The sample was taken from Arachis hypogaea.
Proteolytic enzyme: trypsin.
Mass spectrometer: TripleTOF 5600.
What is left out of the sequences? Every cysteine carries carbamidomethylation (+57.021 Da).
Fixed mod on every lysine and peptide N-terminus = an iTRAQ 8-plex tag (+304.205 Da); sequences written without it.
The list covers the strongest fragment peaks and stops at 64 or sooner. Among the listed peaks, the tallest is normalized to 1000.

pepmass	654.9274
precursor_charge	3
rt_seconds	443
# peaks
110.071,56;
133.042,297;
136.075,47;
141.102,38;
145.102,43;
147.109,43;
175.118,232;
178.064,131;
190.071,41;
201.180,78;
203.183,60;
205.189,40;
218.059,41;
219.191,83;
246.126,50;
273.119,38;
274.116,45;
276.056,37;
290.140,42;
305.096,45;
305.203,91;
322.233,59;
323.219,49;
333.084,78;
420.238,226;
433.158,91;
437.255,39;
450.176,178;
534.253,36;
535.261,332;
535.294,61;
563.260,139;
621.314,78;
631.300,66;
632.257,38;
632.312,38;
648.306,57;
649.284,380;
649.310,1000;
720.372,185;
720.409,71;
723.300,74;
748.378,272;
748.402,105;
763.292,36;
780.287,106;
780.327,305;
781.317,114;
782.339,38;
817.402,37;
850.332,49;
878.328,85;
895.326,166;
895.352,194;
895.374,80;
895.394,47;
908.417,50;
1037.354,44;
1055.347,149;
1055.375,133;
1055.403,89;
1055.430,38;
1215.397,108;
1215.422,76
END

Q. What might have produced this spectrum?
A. DDNVCCN[Deamidated]GCLCDR (98%)

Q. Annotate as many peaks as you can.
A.
b3+	649.310
b2+	535.261
y6+	780.327
immonium C(cam)	133.042
b4+	748.378
y1+	175.118
b1+	420.238
y7+	895.352
y3+	450.176
y4+	563.260
y8+	1055.375
y9+	1215.397
y3-NH3+	433.158
y7-NH3+	878.328
a3+	621.314
int CN[Deamidated]G	333.084
y5+	723.300
b3-H2O+	631.300
b5+	908.417
y8-H2O+	1037.354
y2+	290.140
int GC	218.059
y2-NH3+	273.119
y6-NH3+	763.292